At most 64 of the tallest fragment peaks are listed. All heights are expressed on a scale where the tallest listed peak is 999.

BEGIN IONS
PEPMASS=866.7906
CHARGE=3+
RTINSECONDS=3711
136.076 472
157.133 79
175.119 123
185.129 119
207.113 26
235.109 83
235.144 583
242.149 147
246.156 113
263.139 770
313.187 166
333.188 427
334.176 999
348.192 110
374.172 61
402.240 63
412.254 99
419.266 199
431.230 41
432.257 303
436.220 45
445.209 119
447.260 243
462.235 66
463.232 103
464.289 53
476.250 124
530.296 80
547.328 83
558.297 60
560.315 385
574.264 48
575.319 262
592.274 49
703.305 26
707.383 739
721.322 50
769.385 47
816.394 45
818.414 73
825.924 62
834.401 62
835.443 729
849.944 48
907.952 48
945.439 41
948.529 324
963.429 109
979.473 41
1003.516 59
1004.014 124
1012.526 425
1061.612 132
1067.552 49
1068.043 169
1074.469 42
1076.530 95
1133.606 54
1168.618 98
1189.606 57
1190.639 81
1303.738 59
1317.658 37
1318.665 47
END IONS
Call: VYALQPLDHEELELLQFQVSAR (near certain, 99%)
Mods: none | Formula: C118H184N30O36 | Theoretical neutral mass: 2597.3490 Da | Bond coverage: 15 of 21
Fragment ions: Y immonium 136.076; internal AL-28 157.133; y1 175.119; internal AL 185.129; internal YA-28 207.113; internal YA 235.109; a2 235.144; internal LQ 242.149; y2 246.156; b2 263.139; internal ALQ 313.187; y3 333.188; b3 334.176; internal YAL 348.192; a4 419.266; y4 432.257; b4 447.260; internal FQVS 462.235; internal PLDH 463.232; internal YALQ 476.250; a5 547.328; b5-17 558.297; y5 560.315; b5 575.319; internal PLDHE 592.274; y6 707.383; b13^2 769.385; y7-17 818.414; b14^2 825.924; y7 835.443; y14^2 849.944; y8 948.529; y17-18^2 1003.516; y17-17^2 1004.014; y17^2 1012.526; y9 1061.612; y18-18^2 1067.552; y18-17^2 1068.043; y20^2 1168.618; y11 1303.738

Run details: The sample comes from Homo sapiens. Protease: trypsin. Fragmentation type: HCD.